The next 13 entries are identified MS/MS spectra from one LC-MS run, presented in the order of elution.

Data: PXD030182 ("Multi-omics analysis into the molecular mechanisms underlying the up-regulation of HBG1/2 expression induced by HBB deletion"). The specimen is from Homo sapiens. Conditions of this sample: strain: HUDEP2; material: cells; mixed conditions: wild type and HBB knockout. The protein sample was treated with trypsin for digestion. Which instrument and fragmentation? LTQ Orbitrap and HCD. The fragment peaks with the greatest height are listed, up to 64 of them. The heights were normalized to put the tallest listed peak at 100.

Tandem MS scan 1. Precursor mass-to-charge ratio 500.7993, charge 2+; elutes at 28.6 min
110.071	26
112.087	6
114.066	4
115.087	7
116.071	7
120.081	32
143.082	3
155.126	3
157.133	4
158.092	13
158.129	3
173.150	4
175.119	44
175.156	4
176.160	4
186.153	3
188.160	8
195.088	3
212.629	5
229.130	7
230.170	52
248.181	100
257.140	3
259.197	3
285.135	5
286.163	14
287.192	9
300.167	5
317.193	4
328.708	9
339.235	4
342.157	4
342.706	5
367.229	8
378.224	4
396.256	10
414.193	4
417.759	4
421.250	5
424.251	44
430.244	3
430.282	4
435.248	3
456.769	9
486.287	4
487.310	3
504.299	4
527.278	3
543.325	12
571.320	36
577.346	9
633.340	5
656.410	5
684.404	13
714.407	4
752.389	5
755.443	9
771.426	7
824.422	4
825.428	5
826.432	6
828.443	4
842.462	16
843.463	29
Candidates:
- (+229.16)-GHFIAAR, 0.99
Modified residues: a TMT 6/10/11-plex tag on the N-terminus; Explained intensity: 55%; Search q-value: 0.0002; Protein: UDP-N-acetylglucosamine--dolichyl-phosphate N-acetylglucosaminephosphotransferase (DPAGT1, Q9H3H5)
Fragment matches: 110.071: imm. H; 112.087: imm. R-NH3; 115.087: internal-AA-CO; 120.081: imm. F; 143.082: internal-AA; 158.092: y1-NH3; 175.119: y1; 229.130: y2-NH3; 230.170: intact tag; 257.140: internal-HF-CO; 259.197: a1; 285.135: internal-HF; 287.192: b1; 300.167: y3-NH3; 317.193: y3; 342.706: b4^2; 378.224: b5^2; 396.256: a2; 424.251: b2; 430.282: y4; 543.325: a3; 571.320: b3; 577.346: y5; 656.410: a4; 684.404: b4; 714.407: y6; 755.443: b5

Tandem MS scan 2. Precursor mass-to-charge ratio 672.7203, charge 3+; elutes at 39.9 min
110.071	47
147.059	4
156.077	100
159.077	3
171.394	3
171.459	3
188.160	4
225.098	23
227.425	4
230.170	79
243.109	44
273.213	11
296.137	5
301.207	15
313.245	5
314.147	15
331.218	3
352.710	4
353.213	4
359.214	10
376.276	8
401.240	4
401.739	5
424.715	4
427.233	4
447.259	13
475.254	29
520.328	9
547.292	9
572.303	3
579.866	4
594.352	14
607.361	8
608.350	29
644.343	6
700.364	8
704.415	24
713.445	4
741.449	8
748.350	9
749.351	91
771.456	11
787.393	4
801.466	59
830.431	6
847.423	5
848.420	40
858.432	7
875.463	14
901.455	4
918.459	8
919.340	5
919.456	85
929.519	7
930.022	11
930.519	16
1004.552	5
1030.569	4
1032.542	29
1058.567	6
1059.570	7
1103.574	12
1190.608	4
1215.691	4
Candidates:
- [+229.1629]-AC[+71.0371]PQSAK[+229.1629]PPSGSK[+229.1629], 0.90
Protein: Bromo adjacent homology domain-containing 1 protein (BAHD1, Q8TBE0)
Fragment matches: 230.170: intact tag; 273.213: a1; 301.207: b1; 352.710: y5^2; 376.276: y1; 401.240: y6^2; 447.259: a2; 475.254: b2; 520.328: y3; 572.303: b3; 579.866: y7^2; 607.361: y4; 608.350: b7^2; 700.364: b4; 704.415: y5; 741.449: internal-PQSAK[+229.1629]; 771.456: y11^2; 787.393: b5; 801.466: y6; 858.432: b6; 1215.691: b7

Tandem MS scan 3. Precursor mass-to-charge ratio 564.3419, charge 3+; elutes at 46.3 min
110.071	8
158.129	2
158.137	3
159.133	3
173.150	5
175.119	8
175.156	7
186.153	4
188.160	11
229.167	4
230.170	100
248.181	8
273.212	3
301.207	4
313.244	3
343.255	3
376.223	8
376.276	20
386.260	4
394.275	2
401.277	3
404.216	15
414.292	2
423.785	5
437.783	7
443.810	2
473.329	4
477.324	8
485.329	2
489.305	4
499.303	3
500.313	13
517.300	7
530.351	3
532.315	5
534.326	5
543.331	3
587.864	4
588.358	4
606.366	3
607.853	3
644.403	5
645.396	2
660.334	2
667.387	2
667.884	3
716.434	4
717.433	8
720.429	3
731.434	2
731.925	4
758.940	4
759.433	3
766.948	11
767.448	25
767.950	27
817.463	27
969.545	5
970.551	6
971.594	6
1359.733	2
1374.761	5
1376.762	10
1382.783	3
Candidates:
- [+229.1629]-C[+71.0371]IK[+229.1629]PNETK[+229.1629], 0.90
Fragment matches: 230.170: intact tag; 376.223: a1; 376.276: y1; 404.216: b1; 437.783: b3^2; 477.324: y2; 489.305: a2; 517.300: b2; 534.326: b5-H2O^2; 543.331: b5^2; 587.864: y6^2; 588.358: y3-H2O; 606.366: y3; 607.853: b6^2; 644.403: y7^2; 817.463: y5

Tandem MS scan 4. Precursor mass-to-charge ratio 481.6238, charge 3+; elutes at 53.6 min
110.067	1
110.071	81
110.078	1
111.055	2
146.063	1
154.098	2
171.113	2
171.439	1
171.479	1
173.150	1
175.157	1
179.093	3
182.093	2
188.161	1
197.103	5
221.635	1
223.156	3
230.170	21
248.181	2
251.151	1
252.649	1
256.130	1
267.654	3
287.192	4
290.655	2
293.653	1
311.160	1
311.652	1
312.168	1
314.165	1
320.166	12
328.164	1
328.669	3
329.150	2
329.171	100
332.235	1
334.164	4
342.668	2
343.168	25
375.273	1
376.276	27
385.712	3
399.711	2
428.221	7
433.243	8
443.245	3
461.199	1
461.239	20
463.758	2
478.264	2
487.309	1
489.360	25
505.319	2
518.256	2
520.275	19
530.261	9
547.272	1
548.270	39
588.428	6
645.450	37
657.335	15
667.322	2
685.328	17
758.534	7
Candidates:
- [+229.1629]-GC[+71.0371]SHIGVLK[+229.1629], 0.90
Protein: Patatin-like phospholipase domain-containing protein 6 (PNPLA6, Q8IY17)
Fragment matches: 110.071: imm. H; 171.113: internal-IG; 223.156: internal-HI-CO; 230.170: intact tag; 251.151: internal-HI; 287.192: b1; 334.164: b4-H2O^2; 343.168: b4^2; 376.276: y1; 399.711: b5^2; 428.221: b6^2; 433.243: a2; 461.239: b2; 489.360: y2; 520.275: a3; 530.261: b3-H2O; 548.270: b3; 588.428: y3; 645.450: y4; 657.335: a4; 667.322: b4-H2O; 685.328: b4; 758.534: y5

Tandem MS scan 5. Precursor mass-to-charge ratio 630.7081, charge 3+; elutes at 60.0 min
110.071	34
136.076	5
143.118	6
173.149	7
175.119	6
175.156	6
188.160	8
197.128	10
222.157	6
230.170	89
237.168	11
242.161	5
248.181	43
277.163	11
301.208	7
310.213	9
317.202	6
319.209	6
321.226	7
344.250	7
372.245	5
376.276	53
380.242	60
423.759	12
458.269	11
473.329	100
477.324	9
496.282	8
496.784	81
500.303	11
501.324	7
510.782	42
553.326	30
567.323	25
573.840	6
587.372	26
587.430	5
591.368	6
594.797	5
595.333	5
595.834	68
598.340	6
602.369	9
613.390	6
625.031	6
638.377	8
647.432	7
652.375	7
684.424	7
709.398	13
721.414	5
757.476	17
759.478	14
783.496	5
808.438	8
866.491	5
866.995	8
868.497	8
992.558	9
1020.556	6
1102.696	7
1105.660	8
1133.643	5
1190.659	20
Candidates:
- [+229.1629]-K[+229.1629]GDSC[+71.0371]LGINPK[+229.1629], 0.90
Protein: Nuclear exosome regulator NRDE2 (NRDE2, Q9H7Z3)
Fragment matches: 230.170: intact tag; 237.168: y2^2; 376.276: y1; 380.242: b3^2; 423.759: b4^2; 473.329: y2; 510.782: b5^2; 567.323: b6^2; 587.372: y3; 587.430: b1; 595.834: b7^2; 625.031: precursor-NH3^3; 652.375: b8^2; 709.398: b9^2; 757.476: y5; 759.478: b3; 992.558: a5; 1020.556: b5; 1133.643: b6; 1190.659: b7

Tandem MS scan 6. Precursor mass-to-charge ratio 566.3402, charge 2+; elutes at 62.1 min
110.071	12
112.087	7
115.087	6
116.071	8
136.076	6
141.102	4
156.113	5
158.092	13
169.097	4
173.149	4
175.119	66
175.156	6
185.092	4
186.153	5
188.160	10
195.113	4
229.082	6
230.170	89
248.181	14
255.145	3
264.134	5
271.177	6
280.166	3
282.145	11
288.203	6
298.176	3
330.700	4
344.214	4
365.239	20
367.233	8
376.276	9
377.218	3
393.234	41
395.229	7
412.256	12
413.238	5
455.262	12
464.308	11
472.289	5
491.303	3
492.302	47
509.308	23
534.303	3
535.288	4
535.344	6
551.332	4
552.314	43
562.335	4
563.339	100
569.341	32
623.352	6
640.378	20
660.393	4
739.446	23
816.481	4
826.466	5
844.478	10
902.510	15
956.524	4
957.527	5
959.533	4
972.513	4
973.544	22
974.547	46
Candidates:
- (+229.16)-YVAPPSLR, 0.99
Modified residues: a TMT 6/10/11-plex tag on the N-terminus; Explained intensity: 71%; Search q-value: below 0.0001; Protein: Multifunctional protein CAD (CAD, P27708)
Fragment matches: 112.087: imm. R-NH3; 136.076: imm. Y; 141.102: internal-AP-CO; 158.092: y1-NH3; 169.097: internal-AP; 175.119: y1; 185.092: internal-PS; 195.113: internal-PP; 230.170: intact tag; 264.134: internal-PPS-H2O; 271.177: y2-NH3; 280.166: internal-PSL-H2O; 282.145: internal-PPS; 288.203: y2; 298.176: internal-PSL; 365.239: a1; 393.234: b1; 395.229: internal-PPSL; 455.262: y4-NH3; 464.308: a2; 472.289: y4; 492.302: b2; 535.344: a3; 551.332: y5-H2O; 552.314: y5-NH3; 563.339: b3; 569.341: y5; 623.352: y6-NH3; 640.378: y6; 660.393: b4; 739.446: y7; 816.481: a6; 826.466: b6-H2O; 844.478: b6

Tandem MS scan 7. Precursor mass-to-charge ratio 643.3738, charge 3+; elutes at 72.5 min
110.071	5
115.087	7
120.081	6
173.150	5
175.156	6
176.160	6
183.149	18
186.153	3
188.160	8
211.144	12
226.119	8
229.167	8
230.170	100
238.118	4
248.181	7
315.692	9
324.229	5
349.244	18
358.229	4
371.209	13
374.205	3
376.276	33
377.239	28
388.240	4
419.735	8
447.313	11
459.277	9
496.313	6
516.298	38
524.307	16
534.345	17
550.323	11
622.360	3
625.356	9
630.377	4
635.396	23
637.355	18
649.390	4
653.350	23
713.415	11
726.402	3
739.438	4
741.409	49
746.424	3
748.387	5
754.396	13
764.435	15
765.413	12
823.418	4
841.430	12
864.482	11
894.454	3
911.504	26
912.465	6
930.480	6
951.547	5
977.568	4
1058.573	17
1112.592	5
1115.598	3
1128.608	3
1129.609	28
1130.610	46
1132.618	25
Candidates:
- [+229.1629]-ASAGPQPLLVQSC[+71.0371]K[+229.1629], 0.90
Protein: Talin-1 (TLN1, Q9Y490)
Fragment matches: 226.119: internal-AGP; 230.170: intact tag; 324.229: internal-PLL; 374.205: y4-H2O^2; 376.276: y1; 388.240: b2; 459.277: b3; 516.298: b4; 550.323: y2; 637.355: y3; 713.415: a6; 741.409: b6; 748.387: y4-NH3; 765.413: y4; 864.482: y5; 951.547: b8; 977.568: y6
Probable co-eluting peptide: (+229.16)-FFETSAK(+229.16) (2+), giving 447.313: y2; 524.307: b2; 534.345: y3; 635.396: y4; 653.350: b3; 754.396: b4; 764.435: y5; 841.430: b5; 911.504: y6; 912.465: b6

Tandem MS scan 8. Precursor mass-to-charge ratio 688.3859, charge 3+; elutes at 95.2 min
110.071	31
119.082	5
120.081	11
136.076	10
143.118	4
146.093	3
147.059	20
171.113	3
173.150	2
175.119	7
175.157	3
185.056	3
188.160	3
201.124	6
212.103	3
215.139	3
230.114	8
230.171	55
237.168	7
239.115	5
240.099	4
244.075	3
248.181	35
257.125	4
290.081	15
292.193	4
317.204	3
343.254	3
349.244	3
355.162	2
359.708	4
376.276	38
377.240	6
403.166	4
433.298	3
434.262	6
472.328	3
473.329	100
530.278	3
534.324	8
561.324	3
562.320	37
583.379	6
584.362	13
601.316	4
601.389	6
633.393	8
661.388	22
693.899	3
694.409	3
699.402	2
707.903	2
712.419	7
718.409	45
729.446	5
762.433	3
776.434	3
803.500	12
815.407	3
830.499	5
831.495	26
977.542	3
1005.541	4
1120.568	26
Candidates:
- [+229.1629]-FGQVGLC[+71.0371]DLTQQPK[+229.1629], 0.90
Protein: WD repeat-containing protein 76 (WDR76, Q9H967)
Fragment matches: 120.081: imm. F; 143.118: internal-GL-CO; 171.113: internal-GL; 212.103: internal-TQ-H2O; 215.139: internal-LT; 230.114: internal-TQ; 230.171: intact tag; 237.168: y2^2; 257.125: internal-QQ; 290.081: internal-C[+71.0371]D; 349.244: a1; 376.276: y1; 377.240: b1; 403.166: internal-LC[+71.0371]D; 434.262: b2; 473.329: y2; 534.324: a3; 562.320: b3; 583.379: y3-H2O; 584.362: y3-NH3; 601.389: y3; 633.393: a4; 661.388: b4; 712.419: y4-NH3; 718.409: b5; 729.446: y4; 803.500: a6; 830.499: y5; 831.495: b6; 977.542: a7; 1005.541: b7; 1120.568: b8

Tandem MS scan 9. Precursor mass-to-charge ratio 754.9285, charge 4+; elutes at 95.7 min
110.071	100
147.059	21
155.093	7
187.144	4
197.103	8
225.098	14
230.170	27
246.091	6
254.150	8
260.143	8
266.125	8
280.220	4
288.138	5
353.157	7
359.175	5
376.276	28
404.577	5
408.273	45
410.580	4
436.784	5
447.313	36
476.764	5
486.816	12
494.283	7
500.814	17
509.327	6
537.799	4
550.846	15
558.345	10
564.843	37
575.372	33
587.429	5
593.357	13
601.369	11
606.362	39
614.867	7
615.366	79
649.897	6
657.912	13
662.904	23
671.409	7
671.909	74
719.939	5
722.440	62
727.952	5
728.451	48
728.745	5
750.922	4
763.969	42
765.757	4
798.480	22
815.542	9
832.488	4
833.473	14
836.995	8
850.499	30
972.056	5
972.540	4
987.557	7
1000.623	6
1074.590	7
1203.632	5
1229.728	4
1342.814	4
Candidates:
- [+229.1629]-K[+229.1629]IDGQQTIIAC[+71.0371]IESHQFQAK[+229.1629], 0.90
Protein: F-actin-capping protein subunit alpha-2 (CAPZA2, P47755)
Fragment matches: 110.071: imm. H; 197.103: internal-SH-CO; 225.098: internal-SH; 230.170: intact tag; 246.091: internal-AC[+71.0371]; 260.143: internal-C[+71.0371]I-CO; 266.125: internal-HQ; 288.138: internal-C[+71.0371]I; 353.157: internal-SHQ; 359.175: internal-IAC[+71.0371]; 376.276: y1; 408.273: b3^2; 436.784: b4^2; 447.313: y2; 494.283: y6^2; 500.814: b5^2; 537.799: y7^2; 558.345: y3-NH3; 564.843: b6^2; 575.372: y3; 587.429: b1; 606.362: b7-H2O^2; 615.366: b7^2; 662.904: b8-H2O^2; 671.909: b8^2; 719.939: b9-NH3^2; 722.440: y4; 728.451: b9^2; 763.969: b10^2; 765.757: b16^3; 815.542: b3; 833.473: y5-NH3; 850.499: y5; 972.056: b13^2; 987.557: y6; 1000.623: b5; 1074.590: y7; 1203.632: y8; 1229.728: b7; 1342.814: b8

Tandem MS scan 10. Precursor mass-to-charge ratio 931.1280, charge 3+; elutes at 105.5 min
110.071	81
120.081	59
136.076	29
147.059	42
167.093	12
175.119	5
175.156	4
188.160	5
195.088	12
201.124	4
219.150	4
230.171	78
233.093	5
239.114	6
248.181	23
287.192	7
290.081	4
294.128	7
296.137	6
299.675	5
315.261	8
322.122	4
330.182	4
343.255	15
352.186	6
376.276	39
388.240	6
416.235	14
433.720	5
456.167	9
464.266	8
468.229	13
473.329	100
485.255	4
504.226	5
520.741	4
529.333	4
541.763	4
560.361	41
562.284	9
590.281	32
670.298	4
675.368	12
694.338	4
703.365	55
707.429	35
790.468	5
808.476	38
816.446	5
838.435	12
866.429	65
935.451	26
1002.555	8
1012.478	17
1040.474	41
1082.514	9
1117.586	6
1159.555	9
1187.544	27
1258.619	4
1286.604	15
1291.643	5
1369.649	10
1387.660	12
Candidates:
- [+229.1629]-GEC[+71.0371]LYC[+71.0371]FVTLC[+71.0371]DGHTFSPK[+229.1629], 0.90
Protein: Acetyl-coenzyme A synthetase, cytoplasmic (ACSS2, Q9NR19)
Fragment matches: 110.071: imm. H; 120.081: imm. F; 136.076: imm. Y; 167.093: internal-GH-CO; 195.088: internal-GH; 201.124: internal-VT; 230.171: intact tag; 239.114: internal-HT; 287.192: b1; 290.081: internal-C[+71.0371]D; 294.128: internal-C[+71.0371]F-CO; 296.137: internal-GHT; 322.122: internal-C[+71.0371]F; 376.276: y1; 388.240: a2; 416.235: b2; 464.266: y6-H2O^2; 473.329: y2; 560.361: y3; 562.284: a3; 590.281: b3; 675.368: a4; 703.365: b4; 707.429: y4; 790.468: y5-H2O; 808.476: y5; 838.435: a5; 866.429: b5; 1002.555: y7; 1012.478: a6; 1040.474: b6; 1117.586: y8; 1159.555: a7; 1187.544: b7; 1258.619: a8; 1286.604: b8; 1291.643: y9; 1369.649: b9-H2O; 1387.660: b9

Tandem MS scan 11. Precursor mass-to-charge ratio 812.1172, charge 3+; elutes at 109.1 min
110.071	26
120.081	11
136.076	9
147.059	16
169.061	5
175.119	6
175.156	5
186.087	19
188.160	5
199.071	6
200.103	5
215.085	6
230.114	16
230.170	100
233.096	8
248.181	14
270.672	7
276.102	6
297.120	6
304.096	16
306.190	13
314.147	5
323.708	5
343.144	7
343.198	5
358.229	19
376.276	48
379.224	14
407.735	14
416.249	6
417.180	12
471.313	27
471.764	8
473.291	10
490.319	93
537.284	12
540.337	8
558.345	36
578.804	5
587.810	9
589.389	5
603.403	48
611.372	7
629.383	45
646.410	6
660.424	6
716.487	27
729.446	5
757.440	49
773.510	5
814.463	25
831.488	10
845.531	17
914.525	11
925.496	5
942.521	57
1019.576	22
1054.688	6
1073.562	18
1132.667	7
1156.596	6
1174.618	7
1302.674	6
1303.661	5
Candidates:
- [+229.1629]-QLSAQGQMTQLC[+71.0371]ELINK[+229.1629], 0.90
Protein: COP9 signalosome complex subunit 3 (COPS3, Q9UNS2)
Fragment matches: 186.087: internal-QG; 200.103: internal-AQ; 215.085: internal-MT-H2O; 230.114: internal-TQ; 230.170: intact tag; 233.096: internal-MT; 276.102: internal-C[+71.0371]E-CO; 304.096: internal-C[+71.0371]E; 314.147: internal-QGQ; 343.198: internal-TQL; 358.229: b1; 376.276: y1; 417.180: internal-LC[+71.0371]E; 471.313: b2; 473.291: y2-NH3; 490.319: y2; 540.337: b3-H2O; 558.345: b3; 603.403: y3; 611.372: b4-H2O; 629.383: b4; 716.487: y4; 729.446: a5; 757.440: b5; 814.463: b6; 845.531: y5; 914.525: a7; 925.496: b7-NH3; 942.521: b7; 1019.576: y6; 1073.562: b8; 1132.667: y7; 1156.596: b9-H2O; 1174.618: b9; 1302.674: b10

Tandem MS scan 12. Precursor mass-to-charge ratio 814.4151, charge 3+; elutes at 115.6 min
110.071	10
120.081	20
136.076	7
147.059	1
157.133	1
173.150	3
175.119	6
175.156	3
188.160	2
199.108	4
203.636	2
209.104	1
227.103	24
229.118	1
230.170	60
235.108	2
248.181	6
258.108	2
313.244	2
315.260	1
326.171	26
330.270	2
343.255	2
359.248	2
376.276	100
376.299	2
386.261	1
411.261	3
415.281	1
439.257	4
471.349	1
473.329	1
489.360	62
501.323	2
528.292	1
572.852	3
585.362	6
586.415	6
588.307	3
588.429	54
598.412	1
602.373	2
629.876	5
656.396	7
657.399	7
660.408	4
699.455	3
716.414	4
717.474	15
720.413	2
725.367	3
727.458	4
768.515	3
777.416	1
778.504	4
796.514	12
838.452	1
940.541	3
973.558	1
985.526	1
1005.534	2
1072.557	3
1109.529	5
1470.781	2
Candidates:
- (+229.16)-LGTTNYDDFLSFIHAVQDR, 0.90
Modified residues: a TMT 6/10/11-plex tag on the N-terminus; Explained intensity: 25%; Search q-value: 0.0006; Protein: Stonin-2 (STON2, Q8WXE9)
Fragment matches: 110.071: imm. H; 120.081: imm. F; 136.076: imm. Y; 175.119: y1; 230.170: intact tag; 315.260: a1; 343.255: b1; 473.329: a3; 501.323: b3; 588.307: y5; 602.373: b4; 716.414: b5; 725.367: y6; 838.452: y7; 985.526: y8; 1072.557: y9; 1109.529: b8

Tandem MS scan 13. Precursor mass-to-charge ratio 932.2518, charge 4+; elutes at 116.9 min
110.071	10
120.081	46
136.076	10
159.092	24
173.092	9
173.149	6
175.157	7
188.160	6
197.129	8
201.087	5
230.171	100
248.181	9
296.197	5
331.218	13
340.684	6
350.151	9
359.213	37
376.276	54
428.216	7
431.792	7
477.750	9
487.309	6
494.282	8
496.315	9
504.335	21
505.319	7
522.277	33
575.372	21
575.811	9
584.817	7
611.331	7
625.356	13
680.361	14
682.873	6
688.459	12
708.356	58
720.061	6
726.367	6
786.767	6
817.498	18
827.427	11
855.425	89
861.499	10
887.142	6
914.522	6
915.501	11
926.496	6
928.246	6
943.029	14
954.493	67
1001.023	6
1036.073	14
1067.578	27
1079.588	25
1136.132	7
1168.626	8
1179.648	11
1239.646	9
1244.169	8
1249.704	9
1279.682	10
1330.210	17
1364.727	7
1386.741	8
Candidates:
- (+229.16)-EYWFVLTAESLSWYK(+229.16)DEEEK(+229.16)EK(+229.16), 0.99
Modified residues: a TMT 6/10/11-plex tag on the N-terminus, a TMT 6/10/11-plex tag on K15, a TMT 6/10/11-plex tag on K20 and a TMT 6/10/11-plex tag on K22; Explained intensity: 80%; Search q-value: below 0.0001; Protein: Dynamin-2 (DNM2, P50570)
Fragment matches: 120.081: imm. F; 136.076: imm. Y; 159.092: imm. W; 173.092: internal-TA; 201.087: internal-AE; 230.171: intact tag; 331.218: a1; 350.151: internal-YW; 359.213: b1; 376.276: y1; 431.792: y3^2; 487.309: y2-H2O; 494.282: a2; 496.315: y4^2; 505.319: y2; 522.277: b2; 625.356: y6^2; 680.361: a3; 682.873: y7^2; 708.356: b3; 720.061: y11^3; 786.767: y13^3; 827.427: a4; 855.425: b4; 861.499: y8^2; 887.142: y16^3; 926.496: a5; 943.029: y9^2; 954.493: b5; 1036.073: y10^2; 1067.578: b6; 1079.588: y11^2; 1136.132: y12^2; 1168.626: b7; 1179.648: y13^2; 1244.169: y14^2; 1249.704: y6; 1279.682: y15^2; 1330.210: y16^2; 1364.727: y7; 1386.741: y17^2